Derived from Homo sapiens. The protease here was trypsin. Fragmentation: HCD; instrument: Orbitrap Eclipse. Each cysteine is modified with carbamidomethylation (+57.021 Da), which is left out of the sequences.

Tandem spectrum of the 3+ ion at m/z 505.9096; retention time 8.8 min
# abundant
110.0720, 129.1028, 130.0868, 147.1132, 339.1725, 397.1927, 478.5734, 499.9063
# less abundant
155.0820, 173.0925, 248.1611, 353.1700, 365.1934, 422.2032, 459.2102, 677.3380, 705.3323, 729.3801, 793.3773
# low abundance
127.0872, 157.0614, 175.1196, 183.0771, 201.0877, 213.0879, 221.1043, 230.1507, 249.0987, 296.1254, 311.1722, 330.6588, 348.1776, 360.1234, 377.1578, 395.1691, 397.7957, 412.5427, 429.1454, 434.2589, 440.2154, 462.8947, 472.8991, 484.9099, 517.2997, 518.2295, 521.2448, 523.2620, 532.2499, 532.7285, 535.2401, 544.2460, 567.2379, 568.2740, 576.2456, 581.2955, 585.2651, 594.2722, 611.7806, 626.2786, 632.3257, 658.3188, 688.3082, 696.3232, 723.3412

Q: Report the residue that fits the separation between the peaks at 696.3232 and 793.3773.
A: A gap of 97.0541 fits proline (P), residue mass 97.0528.

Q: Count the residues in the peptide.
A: It contains 13 residues.

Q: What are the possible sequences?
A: EAKEQHPDM[Oxidation]SVTK [very strong]

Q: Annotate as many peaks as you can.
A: 110.0720: imm(H), 129.1028: y1-H2O, 130.0868: y1-NH3, 147.1132: y1, 173.0925: a2, 183.0771: b2-H2O, 201.0877: b2, 213.0879: PD internal, 221.1043: b4-NH3^2, 230.1507: y2-H2O, 248.1611: y2, 311.1722: b3-H2O, 353.1700: b6-H2O^2, 360.1234: PDM[Oxidation] internal, 365.1934: y7-CH4SO^2, 377.1578: EQH-H2O internal, 395.1691: EQH internal, 397.1927: y7^2, 434.2589: y4, 440.2154: b4-H2O, 459.2102: b8-H2O^2, 462.8947: y12^3, 499.9063: precursor-H2O^3, 517.2997: y5-CH4SO, 523.2620: KEQH internal, 532.7285: b9-H2O^2, 568.2740: b5-H2O, 576.2456: b10-H2O^2, 581.2955: y5, 585.2651: y10-H2O^2, 594.2722: y10^2, 632.3257: y6-CH4SO, 658.3188: y11^2, 696.3232: y6, 705.3323: b6-H2O, 723.3412: b6, 729.3801: y7-CH4SO, 793.3773: y7